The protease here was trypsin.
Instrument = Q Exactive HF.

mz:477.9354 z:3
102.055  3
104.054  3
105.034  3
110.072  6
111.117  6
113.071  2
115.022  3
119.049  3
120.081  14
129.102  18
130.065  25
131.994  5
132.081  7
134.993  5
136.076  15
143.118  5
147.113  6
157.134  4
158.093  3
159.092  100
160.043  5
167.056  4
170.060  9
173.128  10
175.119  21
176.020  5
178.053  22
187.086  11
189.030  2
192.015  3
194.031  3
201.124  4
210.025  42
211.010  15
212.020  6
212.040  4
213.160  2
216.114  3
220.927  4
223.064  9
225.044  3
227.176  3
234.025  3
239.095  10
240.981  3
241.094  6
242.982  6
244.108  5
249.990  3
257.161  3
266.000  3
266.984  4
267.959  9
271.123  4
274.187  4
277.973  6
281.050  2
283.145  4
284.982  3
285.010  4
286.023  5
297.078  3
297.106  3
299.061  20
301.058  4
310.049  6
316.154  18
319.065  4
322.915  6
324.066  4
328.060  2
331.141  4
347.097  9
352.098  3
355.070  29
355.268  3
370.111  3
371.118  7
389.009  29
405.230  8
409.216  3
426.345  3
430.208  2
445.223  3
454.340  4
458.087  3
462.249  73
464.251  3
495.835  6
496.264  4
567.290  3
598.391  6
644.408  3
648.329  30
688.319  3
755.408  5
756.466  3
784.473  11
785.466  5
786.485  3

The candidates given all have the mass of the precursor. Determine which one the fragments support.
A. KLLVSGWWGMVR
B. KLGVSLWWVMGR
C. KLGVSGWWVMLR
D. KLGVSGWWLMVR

A, namely KLLVSGWWGMVR. Matched b and y ions: 9 for A, 6 for B, 2 for C and 4 for D.

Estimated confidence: very strong
Fragment annotation:
104.054  imm. M
158.093  y1-17
159.092  imm. W
175.119  y1
257.161  y2-17
274.187  y2
316.154  y5-17^2+
331.141  int SGW
355.268  b3
405.230  y3
426.345  a4
430.208  int VSGW
445.223  y4-17
454.340  b4
462.249  y4
598.391  b6
648.329  y5
784.473  b7